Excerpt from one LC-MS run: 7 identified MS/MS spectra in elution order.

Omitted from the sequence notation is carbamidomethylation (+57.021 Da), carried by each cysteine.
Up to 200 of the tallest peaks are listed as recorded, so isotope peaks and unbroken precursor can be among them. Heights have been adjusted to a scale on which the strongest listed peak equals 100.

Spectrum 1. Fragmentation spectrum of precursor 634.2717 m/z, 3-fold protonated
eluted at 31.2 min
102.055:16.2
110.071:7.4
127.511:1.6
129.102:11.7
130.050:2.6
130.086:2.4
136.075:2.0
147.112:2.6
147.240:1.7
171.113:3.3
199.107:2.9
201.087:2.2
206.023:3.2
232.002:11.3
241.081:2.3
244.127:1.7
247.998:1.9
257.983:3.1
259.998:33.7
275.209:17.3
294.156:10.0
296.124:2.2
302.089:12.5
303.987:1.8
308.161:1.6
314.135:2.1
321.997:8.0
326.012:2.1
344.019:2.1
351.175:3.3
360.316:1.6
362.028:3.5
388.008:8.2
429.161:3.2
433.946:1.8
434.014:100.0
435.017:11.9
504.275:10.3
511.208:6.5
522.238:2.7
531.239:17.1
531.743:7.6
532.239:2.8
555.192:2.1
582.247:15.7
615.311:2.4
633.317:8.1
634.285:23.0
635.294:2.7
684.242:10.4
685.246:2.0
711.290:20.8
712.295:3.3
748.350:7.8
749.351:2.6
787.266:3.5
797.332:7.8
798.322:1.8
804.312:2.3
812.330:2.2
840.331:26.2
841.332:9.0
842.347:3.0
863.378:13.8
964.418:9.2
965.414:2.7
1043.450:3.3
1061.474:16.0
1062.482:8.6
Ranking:
* [Carbamyl]-LHGCAEEPTDDEGGDKK	0.90
Formula: C75H117N23O33S; Intensity explained: 50%
Peak assignments: 102.055 = Imm-E; 110.071 = Imm-H; 129.102 = a(1)+; 130.086 = y(1)-NH3+; 147.112 = y(1)+; 171.113 = internal-PT-CO; 199.107 = internal-PT; 201.087 = internal-AE; 244.127 = y(5)-NH3++; 275.209 = y(2)+; 294.156 = b(2)+; 296.124 = internal-PTD-H2O; 308.161 = y(6)-H2O++; 314.135 = internal-PTD; 351.175 = b(3)+; 429.161 = internal-PTDD; 504.275 = y(5)+; 511.208 = b(4)+; 522.238 = y(10)-H2O++; 531.239 = y(10)++; 531.743 = y(10)++ 13C; 532.239 = y(10)++ 13C2; 582.247 = b(5)+; 615.311 = y(6)-H2O+; 711.290 = b(6)+; 712.295 = b(6)+ 13C; 748.350 = y(7)+; 749.351 = y(7)+ 13C; 804.312 = y(15)++; 812.330 = a(7)+; 840.331 = b(7)+; 841.332 = b(7)+ 13C; 863.378 = y(8)+; 964.418 = y(9)+; 965.414 = y(9)+ 13C; 1043.450 = y(10)-H2O+; 1061.474 = y(10)+; 1062.482 = y(10)+ 13C

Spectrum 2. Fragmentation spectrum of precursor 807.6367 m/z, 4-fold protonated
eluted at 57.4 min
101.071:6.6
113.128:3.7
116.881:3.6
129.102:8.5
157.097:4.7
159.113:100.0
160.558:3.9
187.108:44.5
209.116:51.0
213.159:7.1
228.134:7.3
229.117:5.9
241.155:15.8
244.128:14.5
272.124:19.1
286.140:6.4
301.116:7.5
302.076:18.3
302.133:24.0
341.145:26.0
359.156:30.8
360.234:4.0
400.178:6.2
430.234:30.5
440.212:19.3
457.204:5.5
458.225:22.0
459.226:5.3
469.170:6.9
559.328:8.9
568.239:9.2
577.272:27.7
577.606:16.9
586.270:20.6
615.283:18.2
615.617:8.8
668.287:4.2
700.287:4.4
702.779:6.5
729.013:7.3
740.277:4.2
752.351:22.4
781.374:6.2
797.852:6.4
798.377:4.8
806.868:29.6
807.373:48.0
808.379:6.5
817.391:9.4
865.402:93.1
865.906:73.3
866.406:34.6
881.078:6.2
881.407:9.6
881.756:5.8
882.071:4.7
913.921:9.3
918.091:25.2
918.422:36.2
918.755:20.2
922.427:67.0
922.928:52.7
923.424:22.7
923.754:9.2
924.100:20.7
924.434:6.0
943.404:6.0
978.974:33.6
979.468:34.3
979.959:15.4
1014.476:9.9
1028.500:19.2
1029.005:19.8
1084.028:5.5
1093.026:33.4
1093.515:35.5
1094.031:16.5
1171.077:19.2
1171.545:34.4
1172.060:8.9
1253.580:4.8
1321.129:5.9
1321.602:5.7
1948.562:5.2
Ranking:
* SVN[Deamidated]GVQGNEGVEVINPEGGKEDAEEEAQKGR with an M+1 precursor	0.90
Formula: C131H212N40O55; Intensity explained: 66%
Peak assignments: 101.071 = Imm-Q; 129.102 = internal-GV-CO; 157.097 = internal-GV; 159.113 = a(2)+; 187.108 = b(2)+; 213.159 = internal-VI; 228.134 = internal-VQ; 229.117 = internal-VE; 272.124 = internal-VN[Deamidated]G; 286.140 = internal-EGV; 301.116 = internal-GNE; 302.133 = b(3)+; 341.145 = b(4)-H2O+; 359.156 = b(4)+; 360.234 = y(3)+; 440.212 = b(5)-H2O+; 458.225 = b(5)+; 459.226 = b(5)+ 13C; 559.328 = y(5)+; 577.272 = y(16)+++; 577.606 = y(16)+++ 13C; 615.283 = y(17)+++; 615.617 = y(17)+++ 13C; 729.013 = y(20)+++; 752.351 = y(14)++; 865.402 = y(16)++; 865.906 = y(16)++ 13C; 866.406 = y(16)++ 13C2; 881.078 = y(25)+++; 881.407 = y(25)+++ 13C; 913.921 = y(17)-NH3++; 922.427 = y(17)++; 922.928 = y(17)++ 13C; 923.424 = y(17)++ 13C2; 943.404 = b(10)+; 978.974 = y(18)++; 979.468 = y(18)++ 13C; 1028.500 = y(19)++; 1029.005 = y(19)++ 13C; 1084.028 = y(20)-H2O++; 1093.026 = y(20)++; 1171.077 = y(22)++; 1171.545 = b(12)+; 1253.580 = b(13)-NH3+; 1321.129 = y(25)++

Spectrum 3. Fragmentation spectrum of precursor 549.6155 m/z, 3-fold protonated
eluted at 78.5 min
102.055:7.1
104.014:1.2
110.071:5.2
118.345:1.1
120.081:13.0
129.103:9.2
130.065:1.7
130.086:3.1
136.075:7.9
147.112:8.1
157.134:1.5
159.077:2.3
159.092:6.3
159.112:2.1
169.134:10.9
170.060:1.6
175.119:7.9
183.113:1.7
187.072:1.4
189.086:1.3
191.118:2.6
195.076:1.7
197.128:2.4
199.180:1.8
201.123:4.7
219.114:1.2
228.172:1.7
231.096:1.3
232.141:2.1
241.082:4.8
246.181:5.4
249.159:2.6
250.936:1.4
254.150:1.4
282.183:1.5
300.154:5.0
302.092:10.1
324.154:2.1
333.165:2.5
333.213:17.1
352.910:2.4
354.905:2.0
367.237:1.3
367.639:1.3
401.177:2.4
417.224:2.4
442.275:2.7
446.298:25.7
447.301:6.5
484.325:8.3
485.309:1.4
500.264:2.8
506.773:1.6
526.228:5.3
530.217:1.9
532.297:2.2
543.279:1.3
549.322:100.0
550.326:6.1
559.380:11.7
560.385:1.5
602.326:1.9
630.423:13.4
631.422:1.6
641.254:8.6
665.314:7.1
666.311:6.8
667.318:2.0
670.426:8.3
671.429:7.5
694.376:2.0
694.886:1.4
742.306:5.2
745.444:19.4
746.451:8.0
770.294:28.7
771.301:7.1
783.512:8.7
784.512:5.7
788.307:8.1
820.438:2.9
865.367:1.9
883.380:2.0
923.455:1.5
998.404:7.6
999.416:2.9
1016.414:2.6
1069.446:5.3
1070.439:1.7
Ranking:
* EEERDELDAIISVK with an M+1 precursor	0.99
Formula: C69H116N18O28; Intensity explained: 46%
Peak assignments: 102.055 = a(1)+; 129.103 = y(1)-H2O+; 130.086 = y(1)-NH3+; 147.112 = y(1)+; 159.077 = internal-DA-CO; 183.113 = internal-IS-H2O; 187.072 = internal-DA; 201.123 = internal-IS; 228.172 = y(2)-H2O+; 231.096 = a(2)+; 241.082 = b(2)-H2O+; 246.181 = y(2)+; 300.154 = internal-LDA; 333.213 = y(3)+; 401.177 = internal-ERD; 446.298 = y(4)+; 447.301 = y(4)+ 13C; 526.228 = b(4)-H2O+; 530.217 = internal-EERD; 543.279 = p-H2O+++; 559.380 = y(5)+; 560.385 = y(5)+ 13C; 630.423 = y(6)+; 631.422 = y(6)+ 13C; 641.254 = b(5)-H2O+; 694.376 = y(12)++; 745.444 = y(7)+; 746.451 = y(7)+ 13C; 770.294 = b(6)-H2O+; 771.301 = b(6)-H2O+ 13C; 788.307 = b(6)+; 883.380 = b(7)-H2O+; 998.404 = b(8)-H2O+; 999.416 = b(8)-H2O+ 13C; 1016.414 = b(8)+; 1069.446 = b(9)-H2O+

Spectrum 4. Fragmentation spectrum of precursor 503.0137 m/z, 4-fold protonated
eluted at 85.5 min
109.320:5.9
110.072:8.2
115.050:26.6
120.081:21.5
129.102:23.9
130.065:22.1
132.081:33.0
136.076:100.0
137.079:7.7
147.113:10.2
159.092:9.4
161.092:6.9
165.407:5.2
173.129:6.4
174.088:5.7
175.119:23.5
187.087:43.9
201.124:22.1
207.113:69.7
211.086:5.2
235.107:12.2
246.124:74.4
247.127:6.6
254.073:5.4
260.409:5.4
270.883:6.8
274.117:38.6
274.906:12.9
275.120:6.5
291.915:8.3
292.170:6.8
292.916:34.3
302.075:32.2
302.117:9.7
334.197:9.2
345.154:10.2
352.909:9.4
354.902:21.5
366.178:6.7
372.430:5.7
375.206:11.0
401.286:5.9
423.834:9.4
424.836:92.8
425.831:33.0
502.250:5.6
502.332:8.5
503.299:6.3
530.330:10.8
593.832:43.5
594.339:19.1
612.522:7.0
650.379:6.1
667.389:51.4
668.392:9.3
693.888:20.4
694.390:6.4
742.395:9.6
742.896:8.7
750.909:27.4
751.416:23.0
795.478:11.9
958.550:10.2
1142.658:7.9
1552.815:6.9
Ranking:
* SWAYNSLDLYKHELLR with an M+1 precursor	0.99
Formula: C93H138N24O26; Intensity explained: 54%
Peak assignments: 110.072 = Imm-H; 136.076 = Imm-Y; 137.079 = Imm-Y 13C; 159.092 = Imm-W; 173.129 = internal-SL-CO; 175.119 = y(1)+; 201.124 = internal-SL; 207.113 = internal-AY-CO; 235.107 = internal-AY; 246.124 = a(2)+; 247.127 = a(2)+ 13C; 274.117 = b(2)+; 275.120 = b(2)+ 13C; 334.197 = y(5)++; 345.154 = b(3)+; 401.286 = y(3)+; 530.330 = y(4)+; 593.832 = y(9)++; 594.339 = y(9)++ 13C; 650.379 = y(10)++; 667.389 = y(5)+; 668.392 = y(5)+ 13C; 693.888 = y(11)++; 694.390 = y(11)++ 13C; 742.395 = y(12)-NH3++; 742.896 = y(12)-NH3++ 13C; 750.909 = y(12)++; 751.416 = y(12)++ 13C; 795.478 = y(6)+; 958.550 = y(7)+

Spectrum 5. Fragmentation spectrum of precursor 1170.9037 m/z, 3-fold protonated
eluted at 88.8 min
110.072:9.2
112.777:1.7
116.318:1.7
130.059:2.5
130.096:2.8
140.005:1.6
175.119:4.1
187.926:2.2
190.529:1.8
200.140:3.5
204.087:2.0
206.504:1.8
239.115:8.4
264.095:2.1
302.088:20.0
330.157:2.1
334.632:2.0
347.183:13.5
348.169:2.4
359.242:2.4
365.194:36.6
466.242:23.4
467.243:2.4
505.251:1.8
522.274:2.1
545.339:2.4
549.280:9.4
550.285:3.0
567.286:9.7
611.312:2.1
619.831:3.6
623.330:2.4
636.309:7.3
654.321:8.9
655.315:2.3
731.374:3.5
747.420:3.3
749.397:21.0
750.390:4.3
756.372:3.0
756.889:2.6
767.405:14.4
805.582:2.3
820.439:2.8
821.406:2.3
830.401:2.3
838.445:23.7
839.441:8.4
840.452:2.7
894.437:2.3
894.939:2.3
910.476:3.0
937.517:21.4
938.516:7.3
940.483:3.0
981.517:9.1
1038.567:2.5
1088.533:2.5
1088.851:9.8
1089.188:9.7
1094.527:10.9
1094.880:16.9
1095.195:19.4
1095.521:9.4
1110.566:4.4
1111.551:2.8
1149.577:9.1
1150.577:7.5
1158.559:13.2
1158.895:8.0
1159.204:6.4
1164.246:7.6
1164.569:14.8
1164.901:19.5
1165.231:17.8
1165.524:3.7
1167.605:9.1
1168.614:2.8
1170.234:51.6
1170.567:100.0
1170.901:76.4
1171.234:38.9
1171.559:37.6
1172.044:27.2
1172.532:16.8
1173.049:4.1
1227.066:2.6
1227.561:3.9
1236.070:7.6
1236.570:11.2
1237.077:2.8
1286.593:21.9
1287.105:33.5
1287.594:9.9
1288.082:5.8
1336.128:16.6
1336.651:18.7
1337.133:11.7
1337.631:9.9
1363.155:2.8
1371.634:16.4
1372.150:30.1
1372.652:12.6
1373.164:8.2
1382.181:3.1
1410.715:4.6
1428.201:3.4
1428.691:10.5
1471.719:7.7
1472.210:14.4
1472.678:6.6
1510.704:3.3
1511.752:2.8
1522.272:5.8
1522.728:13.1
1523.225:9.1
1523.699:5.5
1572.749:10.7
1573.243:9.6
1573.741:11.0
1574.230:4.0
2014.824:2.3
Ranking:
* NIHTTSLAVTEPEVNDEFTGDKEAYMASVLAR with an M+2 precursor	0.99
Formula: C151H238N40O54S; Intensity explained: 64%; Protein: Serine decarboxylase (SDC, Q9MA74)
Peak assignments: 110.072 = Imm-H; 175.119 = y(1)+; 200.140 = a(2)+; 239.115 = internal-HT; 347.183 = b(3)-H2O+; 348.169 = b(3)-NH3+; 359.242 = y(3)+; 365.194 = b(3)+; 466.242 = b(4)+; 467.243 = b(4)+ 13C; 545.339 = y(5)+; 549.280 = b(5)-H2O+; 550.285 = b(5)-H2O+ 13C; 567.286 = b(5)+; 611.312 = y(11)-NH3++; 619.831 = y(11)++; 636.309 = b(6)-H2O+; 654.321 = b(6)+; 747.420 = y(7)+; 749.397 = b(7)-H2O+; 750.390 = b(7)-NH3+; 756.372 = y(14)++; 767.405 = b(7)+; 820.439 = b(8)-H2O+; 821.406 = b(8)-NH3+; 838.445 = b(8)+; 894.437 = y(16)++; 894.939 = y(16)++ 13C; 910.476 = y(8)+; 937.517 = b(9)+; 938.516 = b(9)+ 13C; 981.517 = y(9)+; 1038.567 = b(10)+; 1094.527 = y(30)+++; 1110.566 = y(10)+; 1149.577 = b(11)-H2O+; 1150.577 = b(11)-H2O+ 13C; 1164.246 = p-H2O+++; 1167.605 = b(11)+; 1168.614 = b(11)+ 13C; 1170.234 = p+++; 1170.567 = p+++ 13C; 1170.901 = p+++ 13C2; 1171.234 = p+++ 13C3; 1227.066 = y(22)-H2O++; 1227.561 = y(22)-H2O++ 13C; 1236.070 = y(22)++; 1236.570 = y(22)++ 13C; 1237.077 = y(22)++ 13C2; 1286.593 = y(23)++; 1287.105 = y(23)++ 13C; 1336.128 = y(24)++; 1336.651 = y(12)-NH3+; 1363.155 = y(25)-NH3++; 1371.634 = y(25)++; 1410.715 = y(13)+; 1428.201 = y(26)++; 1428.691 = y(26)++ 13C; 1471.719 = y(27)++; 1472.210 = y(27)++ 13C; 1511.752 = y(14)+; 1572.749 = y(29)++; 1573.243 = y(29)++ 13C; 1573.741 = y(29)++ 13C2; 1574.230 = y(29)++ 13C3

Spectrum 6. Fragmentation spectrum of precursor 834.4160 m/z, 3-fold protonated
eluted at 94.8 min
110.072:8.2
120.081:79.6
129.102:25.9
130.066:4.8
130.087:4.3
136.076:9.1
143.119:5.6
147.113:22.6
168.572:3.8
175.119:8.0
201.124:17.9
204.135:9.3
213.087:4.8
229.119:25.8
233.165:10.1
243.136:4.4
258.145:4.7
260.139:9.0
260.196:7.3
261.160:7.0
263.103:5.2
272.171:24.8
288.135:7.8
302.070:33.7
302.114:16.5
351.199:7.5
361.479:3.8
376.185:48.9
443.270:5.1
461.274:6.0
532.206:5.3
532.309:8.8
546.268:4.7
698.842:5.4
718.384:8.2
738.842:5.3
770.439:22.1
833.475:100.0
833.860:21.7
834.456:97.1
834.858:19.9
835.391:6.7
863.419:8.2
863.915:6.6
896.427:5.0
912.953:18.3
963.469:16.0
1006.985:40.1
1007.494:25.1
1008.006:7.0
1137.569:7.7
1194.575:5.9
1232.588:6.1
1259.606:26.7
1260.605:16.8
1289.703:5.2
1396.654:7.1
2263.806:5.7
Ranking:
* LDFLSTVTEVHPSLDEAN[Deamidated]GVQTK	0.95
Formula: C109H173N27O40; Intensity explained: 48%
Peak assignments: 110.072 = Imm-H; 120.081 = Imm-F; 129.102 = y(1)-H2O+; 130.087 = y(1)-NH3+; 147.113 = y(1)+; 201.124 = a(2)+; 229.119 = b(2)+; 233.165 = internal-FL-CO; 258.145 = y(5)-NH3++; 261.160 = internal-FL; 263.103 = internal-DF; 376.185 = b(3)+; 532.309 = y(5)+; 698.842 = y(13)++; 718.384 = y(7)+; 863.419 = y(16)++; 863.915 = y(16)++ 13C; 912.953 = y(17)++; 963.469 = y(18)++; 1006.985 = y(19)++; 1007.494 = y(19)++ 13C; 1194.575 = y(22)++; 1259.606 = y(12)+; 1260.605 = y(12)+ 13C; 1396.654 = y(13)+

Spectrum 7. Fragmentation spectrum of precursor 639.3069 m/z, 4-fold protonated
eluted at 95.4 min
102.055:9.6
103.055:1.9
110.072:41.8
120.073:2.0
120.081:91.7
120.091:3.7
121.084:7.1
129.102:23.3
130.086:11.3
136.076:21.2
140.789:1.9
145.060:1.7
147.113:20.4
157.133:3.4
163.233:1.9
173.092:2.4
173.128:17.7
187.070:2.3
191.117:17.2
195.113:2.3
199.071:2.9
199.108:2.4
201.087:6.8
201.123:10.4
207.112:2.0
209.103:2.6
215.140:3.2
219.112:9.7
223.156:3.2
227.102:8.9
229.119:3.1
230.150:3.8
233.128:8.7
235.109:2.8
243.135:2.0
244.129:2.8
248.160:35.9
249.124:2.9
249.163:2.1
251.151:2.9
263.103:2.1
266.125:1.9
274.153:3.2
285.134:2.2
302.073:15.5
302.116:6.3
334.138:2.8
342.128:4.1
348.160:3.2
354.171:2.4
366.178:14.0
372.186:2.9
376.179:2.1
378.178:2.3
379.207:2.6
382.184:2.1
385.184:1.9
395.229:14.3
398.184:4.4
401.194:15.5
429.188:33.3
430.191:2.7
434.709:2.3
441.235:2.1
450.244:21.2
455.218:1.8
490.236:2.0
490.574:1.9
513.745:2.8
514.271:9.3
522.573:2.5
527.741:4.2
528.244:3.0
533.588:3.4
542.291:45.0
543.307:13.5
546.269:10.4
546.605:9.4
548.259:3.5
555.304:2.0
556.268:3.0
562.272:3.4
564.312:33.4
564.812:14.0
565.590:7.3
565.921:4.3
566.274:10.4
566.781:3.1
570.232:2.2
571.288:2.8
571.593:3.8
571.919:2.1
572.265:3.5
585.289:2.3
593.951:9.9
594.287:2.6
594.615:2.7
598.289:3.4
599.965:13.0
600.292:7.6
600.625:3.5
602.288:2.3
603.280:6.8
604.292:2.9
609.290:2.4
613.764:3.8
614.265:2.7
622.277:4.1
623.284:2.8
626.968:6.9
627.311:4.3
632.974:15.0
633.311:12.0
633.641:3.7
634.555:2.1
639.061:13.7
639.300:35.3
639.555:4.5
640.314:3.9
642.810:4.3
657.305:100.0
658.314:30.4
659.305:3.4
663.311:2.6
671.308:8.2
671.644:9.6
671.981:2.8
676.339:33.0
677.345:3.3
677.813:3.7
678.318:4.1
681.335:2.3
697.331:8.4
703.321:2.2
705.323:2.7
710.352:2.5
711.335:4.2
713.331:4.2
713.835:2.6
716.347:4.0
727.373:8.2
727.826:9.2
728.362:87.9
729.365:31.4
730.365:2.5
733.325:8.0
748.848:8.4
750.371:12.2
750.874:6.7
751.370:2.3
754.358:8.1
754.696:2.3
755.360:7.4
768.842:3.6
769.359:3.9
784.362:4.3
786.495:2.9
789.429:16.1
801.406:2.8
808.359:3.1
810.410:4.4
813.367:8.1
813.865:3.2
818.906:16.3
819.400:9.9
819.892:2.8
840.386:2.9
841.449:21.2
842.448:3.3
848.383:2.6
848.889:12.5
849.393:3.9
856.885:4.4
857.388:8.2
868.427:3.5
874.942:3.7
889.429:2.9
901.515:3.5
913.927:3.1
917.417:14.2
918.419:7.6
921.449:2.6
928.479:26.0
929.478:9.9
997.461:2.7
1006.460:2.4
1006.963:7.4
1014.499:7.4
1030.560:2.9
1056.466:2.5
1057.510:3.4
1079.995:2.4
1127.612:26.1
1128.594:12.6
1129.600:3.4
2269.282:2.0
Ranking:
* SGFHIDPYHGDKAAESLADFFTK with an M+1 precursor	0.99
Formula: C117H165N29O36; Intensity explained: 64%
Peak assignments: 102.055 = Imm-E; 110.072 = Imm-H; 120.081 = Imm-F; 121.084 = Imm-F 13C; 129.102 = y(1)-H2O+; 130.086 = y(1)-NH3+; 136.076 = Imm-Y; 145.060 = b(2)+; 147.113 = y(1)+; 173.092 = internal-AE-CO; 173.128 = internal-SL-CO; 187.070 = internal-AD; 201.087 = internal-AE; 201.123 = internal-SL; 223.156 = internal-HI-CO; 229.119 = internal-ID; 230.150 = y(2)-H2O+; 235.109 = internal-DF-CO; 244.129 = internal-DK; 248.160 = y(2)+; 249.124 = internal-FT; 249.163 = y(2)+ 13C; 251.151 = internal-HI; 263.103 = internal-DF; 285.134 = internal-FH; 334.138 = internal-ADF; 366.178 = internal-HID; 372.186 = internal-GDKA; 395.229 = y(3)+; 398.184 = internal-PYH; 401.194 = a(4)+; 429.188 = b(4)+; 430.191 = b(4)+ 13C; 527.741 = b(9)++; 528.244 = b(9)++ 13C; 542.291 = y(4)+; 546.269 = y(15)+++; 546.605 = y(15)+++ 13C; 556.268 = y(10)-NH3++; 566.274 = y(20)++++; 570.232 = internal-PYHGD; 571.593 = b(16)+++; 609.290 = b(17)+++; 613.764 = b(11)++; 614.265 = b(11)++ 13C; 632.974 = b(18)+++; 633.311 = b(18)+++ 13C; 633.641 = b(18)+++ 13C2; 634.555 = p-H2O++++; 639.061 = p++++; 657.305 = b(6)+; 658.314 = b(6)+ 13C; 671.308 = b(19)+++; 671.644 = b(19)+++ 13C; 671.981 = b(19)+++ 13C2; 677.813 = b(12)++; 678.318 = b(12)++ 13C; 710.352 = y(6)-H2O+; 711.335 = y(6)-NH3+; 713.331 = b(13)++; 713.835 = b(13)++ 13C; 728.362 = y(6)+; 729.365 = y(6)+ 13C; 730.365 = y(6)+ 13C2; 748.848 = b(14)++; 750.371 = y(14)++; 750.874 = y(14)++ 13C; 751.370 = y(14)++ 13C2; 754.358 = b(7)+; 755.360 = b(7)+ 13C; 769.359 = b(21)+++; 813.367 = b(15)++; 813.865 = b(15)++ 13C; 818.906 = y(15)++; 841.449 = y(7)+; 842.448 = y(7)+ 13C; 848.383 = b(16)-NH3++; 848.889 = b(16)-NH3++ 13C; 849.393 = b(16)-NH3++ 13C2; 856.885 = b(16)++; 857.388 = b(16)++ 13C; 917.417 = b(8)+; 918.419 = b(8)+ 13C; 928.479 = y(8)+; 929.478 = y(8)+ 13C; 997.461 = b(19)-H2O++; 1006.460 = b(19)++; 1006.963 = b(19)++ 13C; 1057.510 = y(9)+; 1079.995 = b(20)++

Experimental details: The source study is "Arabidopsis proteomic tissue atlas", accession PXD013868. Species sampled: Arabidopsis thaliana. Sample details: strain: Columbia-0; genotype: wild type. Cleaved with trypsin. Acquisition: HCD on Q Exactive HF.